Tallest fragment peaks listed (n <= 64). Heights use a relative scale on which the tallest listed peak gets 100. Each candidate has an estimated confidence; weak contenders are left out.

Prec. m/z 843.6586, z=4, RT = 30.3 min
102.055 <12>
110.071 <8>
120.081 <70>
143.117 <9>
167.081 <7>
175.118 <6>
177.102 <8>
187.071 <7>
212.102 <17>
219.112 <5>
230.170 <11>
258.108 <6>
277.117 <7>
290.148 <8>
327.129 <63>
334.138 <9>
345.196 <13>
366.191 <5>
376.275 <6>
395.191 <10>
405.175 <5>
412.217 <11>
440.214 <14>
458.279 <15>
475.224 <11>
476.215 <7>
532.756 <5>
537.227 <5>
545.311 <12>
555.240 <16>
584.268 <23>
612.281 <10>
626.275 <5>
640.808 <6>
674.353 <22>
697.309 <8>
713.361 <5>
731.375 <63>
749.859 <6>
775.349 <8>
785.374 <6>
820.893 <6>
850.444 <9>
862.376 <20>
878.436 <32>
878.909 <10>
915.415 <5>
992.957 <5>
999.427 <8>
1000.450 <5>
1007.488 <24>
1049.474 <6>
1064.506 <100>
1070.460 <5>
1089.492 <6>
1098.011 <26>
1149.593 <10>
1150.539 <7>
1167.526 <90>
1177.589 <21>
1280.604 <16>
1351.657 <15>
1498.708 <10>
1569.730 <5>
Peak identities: {"175.118": "y1", "475.224": "y4", "612.281": "y5", "775.349": "y6", "862.376": "y7", "999.427": "y8", "1167.526": "y10", "584.268": "y10²⁺", "1280.604": "y11", "640.808": "y11²⁺", "1351.657": "y12", "1498.708": "y13", "749.859": "y13²⁺", "785.374": "y14²⁺", "820.893": "y15²⁺", "1098.011": "y20²⁺", "345.196": "b1", "458.279": "b2", "545.311": "b3", "674.353": "b4", "731.375": "b5", "878.436": "b6", "1007.488": "b7", "1064.506": "b8", "1177.589": "b9", "1089.492": "y20-NH3²⁺", "713.361": "b5-H2O", "850.444": "a6", "1149.593": "a9", "187.071": "internal-EG", "212.102": "internal-PN", "219.112": "internal-AF", "258.108": "internal-DAA", "277.117": "internal-FE", "290.148": "internal-AAF", "327.129": "internal-PND", "334.138": "internal-EGF", "405.175": "internal-DAAF", "440.214": "internal-IPND", "555.240": "internal-PNDID", "626.275": "internal-PNDIDA", "102.055": "E immonium", "110.071": "H immonium", "120.081": "F immonium", "230.170": "whole tag"}
Best hit: (+229.16)-DISEGFEGIPNDIDAAFALPAHSYHGNER (99%)
Mods: a TMT 6/10/11-plex tag on the N-terminus; Molecular formula: C146[13C]4H220N39[15N]O49; Backbone bonds with an ion: 21 of 28; Source protein: Vitronectin (VTN, O12945); Position in protein: 240-268; Measured neutral mass: 3370.605 Da; Residues whose order the peaks leave open: P10-D14, P20-A21, G26-E28

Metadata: Material from Gallus gallus was analysed. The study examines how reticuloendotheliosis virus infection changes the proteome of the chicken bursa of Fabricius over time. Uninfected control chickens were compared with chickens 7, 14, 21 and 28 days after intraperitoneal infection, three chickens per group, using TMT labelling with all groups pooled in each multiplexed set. Experimental condition: strain: specific-pathogen-free chicken; material: bursa of Fabricius; fraction: 8. Digest: trypsin. The spectra come from Q Exactive Plus, and fragmentation was by HCD.